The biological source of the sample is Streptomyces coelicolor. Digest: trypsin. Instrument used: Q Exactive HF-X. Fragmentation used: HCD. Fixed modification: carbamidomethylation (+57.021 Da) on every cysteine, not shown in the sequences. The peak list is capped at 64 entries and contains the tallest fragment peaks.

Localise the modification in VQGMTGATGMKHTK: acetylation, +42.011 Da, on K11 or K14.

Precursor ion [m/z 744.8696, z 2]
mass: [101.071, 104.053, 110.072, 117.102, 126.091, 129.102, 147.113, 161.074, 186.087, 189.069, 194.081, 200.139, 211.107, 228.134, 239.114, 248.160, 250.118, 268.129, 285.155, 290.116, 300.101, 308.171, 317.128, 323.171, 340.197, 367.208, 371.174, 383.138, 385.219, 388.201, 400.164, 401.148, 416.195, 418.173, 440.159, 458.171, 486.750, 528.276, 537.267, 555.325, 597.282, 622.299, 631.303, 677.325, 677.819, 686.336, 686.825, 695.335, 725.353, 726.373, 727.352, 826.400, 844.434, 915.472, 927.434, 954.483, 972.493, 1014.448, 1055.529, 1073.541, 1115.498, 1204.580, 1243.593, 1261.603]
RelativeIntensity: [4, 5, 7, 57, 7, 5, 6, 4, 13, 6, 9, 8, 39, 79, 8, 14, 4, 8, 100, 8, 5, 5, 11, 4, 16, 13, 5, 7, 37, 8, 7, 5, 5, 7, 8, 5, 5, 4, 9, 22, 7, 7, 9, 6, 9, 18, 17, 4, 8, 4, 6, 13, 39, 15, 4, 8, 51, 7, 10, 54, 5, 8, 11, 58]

With the modification on K11 there is a fit to y1 at 147.113, y2 at 248.160 and y3 at 385.219; with it on K14 there is not. Answer: K11 (VQGMTGATGMK(+42.01)HTK).

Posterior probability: 0.99
Peak labels: imm. Q 101.071, imm. M 104.053, imm. H 110.072, imm. K(ac)-NH3 126.091, y1-H2O 129.102, y1 147.113, int GM-CO 161.074, int QG 186.087, int GM 189.069, a2 200.139, b2-NH3 211.107, b2 228.134, int HT 239.114, y2 248.160, b3-NH3 268.129, b3 285.155, int GMT 290.116, int K(+42.01)H 308.171, int QGM 317.128, y3-H2O 367.208, y3 385.219, a4 388.201, b4 416.195, int QGMT 418.173, y9^2+ 486.750, y4 555.325, y12-H2O^2+ 622.299, y12^2+ 631.303, y13-NH3^2+ 686.825, y13^2+ 695.335, y7 844.434, y8 915.472, y9-H2O 954.483, y9 972.493, y10-H2O 1055.529, y10 1073.541, y11 1204.580, y12-H2O 1243.593, y12 1261.603